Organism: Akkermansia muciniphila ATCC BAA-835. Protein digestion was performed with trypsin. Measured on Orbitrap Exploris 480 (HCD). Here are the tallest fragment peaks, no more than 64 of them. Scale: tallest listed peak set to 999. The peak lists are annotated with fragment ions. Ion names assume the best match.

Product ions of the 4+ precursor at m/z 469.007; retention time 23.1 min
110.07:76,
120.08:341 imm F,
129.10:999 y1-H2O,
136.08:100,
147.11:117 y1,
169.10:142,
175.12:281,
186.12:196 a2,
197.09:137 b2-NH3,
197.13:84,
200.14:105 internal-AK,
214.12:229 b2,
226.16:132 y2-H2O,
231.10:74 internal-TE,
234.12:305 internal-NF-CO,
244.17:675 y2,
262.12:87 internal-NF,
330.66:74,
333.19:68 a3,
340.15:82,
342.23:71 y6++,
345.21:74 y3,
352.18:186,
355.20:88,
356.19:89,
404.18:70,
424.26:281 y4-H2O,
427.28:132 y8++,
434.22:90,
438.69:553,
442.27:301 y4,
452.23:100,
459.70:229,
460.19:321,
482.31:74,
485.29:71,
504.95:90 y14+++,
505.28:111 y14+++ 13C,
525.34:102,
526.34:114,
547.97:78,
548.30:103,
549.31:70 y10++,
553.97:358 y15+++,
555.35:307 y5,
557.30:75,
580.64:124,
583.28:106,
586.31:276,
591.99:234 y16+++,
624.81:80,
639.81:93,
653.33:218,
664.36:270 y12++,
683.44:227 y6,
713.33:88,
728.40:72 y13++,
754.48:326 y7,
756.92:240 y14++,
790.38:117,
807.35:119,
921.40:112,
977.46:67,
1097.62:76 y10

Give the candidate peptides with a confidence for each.
VNFGKTEEDVAKLPTPK - 99%

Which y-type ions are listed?
y1, y2, y3, y4, y5, y6, y7, y8, y10, y12, y13, y14, y15 and y16.

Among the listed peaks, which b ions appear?
b2.

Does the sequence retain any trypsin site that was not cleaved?
The enzyme failed to cut after K5 and K12, giving a count of 2.